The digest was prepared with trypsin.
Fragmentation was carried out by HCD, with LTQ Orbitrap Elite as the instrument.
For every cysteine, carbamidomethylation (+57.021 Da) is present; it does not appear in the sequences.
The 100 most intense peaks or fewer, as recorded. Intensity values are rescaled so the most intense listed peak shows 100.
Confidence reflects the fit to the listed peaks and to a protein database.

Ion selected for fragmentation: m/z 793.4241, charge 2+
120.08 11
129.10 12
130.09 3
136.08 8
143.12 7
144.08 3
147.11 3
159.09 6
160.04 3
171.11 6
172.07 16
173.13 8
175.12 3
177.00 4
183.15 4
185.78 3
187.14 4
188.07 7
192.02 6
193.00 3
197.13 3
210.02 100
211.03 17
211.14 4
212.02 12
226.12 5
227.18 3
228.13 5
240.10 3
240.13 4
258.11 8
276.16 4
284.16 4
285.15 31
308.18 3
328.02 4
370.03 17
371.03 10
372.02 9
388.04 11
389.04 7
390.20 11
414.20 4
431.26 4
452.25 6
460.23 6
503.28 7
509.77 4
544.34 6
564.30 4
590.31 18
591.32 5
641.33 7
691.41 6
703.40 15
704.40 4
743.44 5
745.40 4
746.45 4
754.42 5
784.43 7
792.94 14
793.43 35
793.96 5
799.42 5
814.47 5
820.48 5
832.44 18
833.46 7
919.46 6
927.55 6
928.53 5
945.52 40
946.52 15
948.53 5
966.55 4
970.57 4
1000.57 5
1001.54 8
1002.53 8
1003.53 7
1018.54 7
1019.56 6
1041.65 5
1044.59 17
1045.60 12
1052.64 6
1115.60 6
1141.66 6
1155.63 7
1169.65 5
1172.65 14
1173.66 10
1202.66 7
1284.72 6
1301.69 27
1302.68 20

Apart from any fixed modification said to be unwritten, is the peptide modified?
No, there is none to report.

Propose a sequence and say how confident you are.
NGIEQVLEISLNEK
Probability correct: 99%

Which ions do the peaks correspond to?
y(8): 945.52
prec(2+): 793.43
b(3): 285.15
y(11): 1301.69
y(11) iso1: 1302.68
y(5): 590.31
y(7): 832.44
y(9): 1044.59
b(2): 172.07
y(8) iso1: 946.52
y(6): 703.40
y(10): 1172.65
y(1)-H2O: 129.10
y(3): 390.20
y(10) iso1: 1173.66
b(6): 641.33
y(4): 503.28
y(10)-NH3: 1155.63
prec-H2O(2+): 784.43
b(7): 754.42
y(5) iso1: 591.32
b(4): 414.20
y(6) iso1: 704.40
y(2): 276.16
a(2): 144.08
y(1): 147.11
y(1)-NH3: 130.09

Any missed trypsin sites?
Zero.

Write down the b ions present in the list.
b2, b3, b4, b6 and b7.